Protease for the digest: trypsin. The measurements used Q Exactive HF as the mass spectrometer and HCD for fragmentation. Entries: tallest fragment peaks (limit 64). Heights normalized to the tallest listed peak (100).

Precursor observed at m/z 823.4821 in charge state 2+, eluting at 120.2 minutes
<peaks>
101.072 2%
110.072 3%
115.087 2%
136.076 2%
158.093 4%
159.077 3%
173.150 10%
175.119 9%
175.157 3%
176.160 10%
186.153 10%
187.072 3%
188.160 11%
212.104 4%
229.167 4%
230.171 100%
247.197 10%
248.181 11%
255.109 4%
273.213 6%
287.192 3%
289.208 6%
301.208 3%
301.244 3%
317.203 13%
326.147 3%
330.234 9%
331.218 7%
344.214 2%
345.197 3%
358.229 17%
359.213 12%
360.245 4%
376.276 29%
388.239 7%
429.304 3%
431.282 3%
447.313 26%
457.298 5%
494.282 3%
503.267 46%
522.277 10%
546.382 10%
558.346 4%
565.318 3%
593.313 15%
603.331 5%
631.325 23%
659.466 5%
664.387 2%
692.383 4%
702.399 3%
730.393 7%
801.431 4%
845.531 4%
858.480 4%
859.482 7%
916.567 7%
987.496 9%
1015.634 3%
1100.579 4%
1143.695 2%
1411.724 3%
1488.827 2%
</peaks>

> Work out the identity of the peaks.
230.171 whole tag; 503.267 b3; 376.276 y1; 447.313 y2; 631.325 b4; 317.203 b1; 546.382 y3; 987.496 b8; 388.239 b2; 730.393 b5; 916.567 y7; 289.208 a1; 603.331 a4; 659.466 y4; 360.245 a2; 1100.579 b9; 845.531 y6; 801.431 b6; 1015.634 y8; 702.399 a5; 429.304 y2-H2O; 1143.695 y9; 101.072 immonium Q

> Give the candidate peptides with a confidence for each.
[+229.1629]-SADQVAGEIVAK[+229.1629] - 99%

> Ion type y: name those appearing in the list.
y1, y2, y3, y4, y6, y7, y8 and y9.